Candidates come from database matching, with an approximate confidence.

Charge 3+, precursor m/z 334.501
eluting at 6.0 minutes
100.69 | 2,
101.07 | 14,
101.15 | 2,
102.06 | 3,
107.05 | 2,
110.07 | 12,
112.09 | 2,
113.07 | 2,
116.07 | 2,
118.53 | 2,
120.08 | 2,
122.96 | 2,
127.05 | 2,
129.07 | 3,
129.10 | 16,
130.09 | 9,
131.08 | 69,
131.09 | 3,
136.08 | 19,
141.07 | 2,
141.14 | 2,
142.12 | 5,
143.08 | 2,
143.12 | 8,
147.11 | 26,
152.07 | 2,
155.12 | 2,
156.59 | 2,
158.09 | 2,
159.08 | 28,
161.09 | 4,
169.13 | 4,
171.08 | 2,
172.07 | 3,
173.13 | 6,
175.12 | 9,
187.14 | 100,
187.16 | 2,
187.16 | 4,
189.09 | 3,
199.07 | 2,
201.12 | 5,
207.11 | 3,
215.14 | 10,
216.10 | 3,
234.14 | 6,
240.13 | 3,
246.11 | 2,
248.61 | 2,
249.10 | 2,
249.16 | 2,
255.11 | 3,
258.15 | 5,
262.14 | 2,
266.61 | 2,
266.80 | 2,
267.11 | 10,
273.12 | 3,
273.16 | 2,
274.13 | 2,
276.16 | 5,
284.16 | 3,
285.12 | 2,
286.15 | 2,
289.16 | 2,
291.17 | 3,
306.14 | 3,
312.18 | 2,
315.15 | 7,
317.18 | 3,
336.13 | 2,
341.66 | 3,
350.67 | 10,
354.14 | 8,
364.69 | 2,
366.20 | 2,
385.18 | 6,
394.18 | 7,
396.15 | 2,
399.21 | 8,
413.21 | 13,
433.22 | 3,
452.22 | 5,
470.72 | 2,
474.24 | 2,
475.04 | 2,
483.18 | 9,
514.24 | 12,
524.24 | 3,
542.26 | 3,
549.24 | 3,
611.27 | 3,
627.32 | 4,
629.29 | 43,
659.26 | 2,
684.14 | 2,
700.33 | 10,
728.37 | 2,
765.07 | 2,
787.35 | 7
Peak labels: y1 +K at 147.11, y2 +E at 276.16, y3 +H at 413.21, y3(2+) at 207.11, y4 +E at 542.26, y5 +S at 629.29, y5(2+) at 315.15, y6 +A at 700.33, y6(2+) at 350.67, y7 +S at 787.35, y7(2+) at 394.18, b2 +TL at 215.14, y1-H2O at 129.10, y1-NH3 at 130.09, y2-H2O at 258.15, y4-H2O at 524.24, y5-H2O at 611.27, y5-H2O(2+) at 306.14, y6-H2O(2+) at 341.66, y7-H2O(2+) at 385.18, b3-H2O at 284.16, a2 at 187.14, SA-CO internal at 131.08, SA-H2O internal at 141.07, SA internal at 159.08, LS-CO internal at 173.13, LS internal at 201.12, SAS internal at 246.11, EH-H2O internal at 249.10, EH internal at 267.11, SEH-H2O internal at 336.13, SEH internal at 354.14, EHE internal at 396.15, SEHE internal at 483.18, imm. E at 102.06, imm. H at 110.07
Rank 1: TLSASEHEK
Certainty: almost certain
Formula: C41H68N12O17
Calculated monoisotopic mass: 1000.4825 Da
Explained intensity: 68%
Bonds covered: 7 of 8
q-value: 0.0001

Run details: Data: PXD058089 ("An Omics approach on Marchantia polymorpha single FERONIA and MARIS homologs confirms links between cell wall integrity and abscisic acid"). The sample comes from Marchantia polymorpha. Sample conditions: run type: fraction series; material: thallus with rhizoids; pooled conditions: Tak-1, Tak-2, Mpfer-1, Mpmri-1; extract: strong cation exchange fractionation; fraction: SCX fraction 7. The enzyme used for digestion was trypsin. MS instrument: Q Exactive Plus | fragmentation: HCD.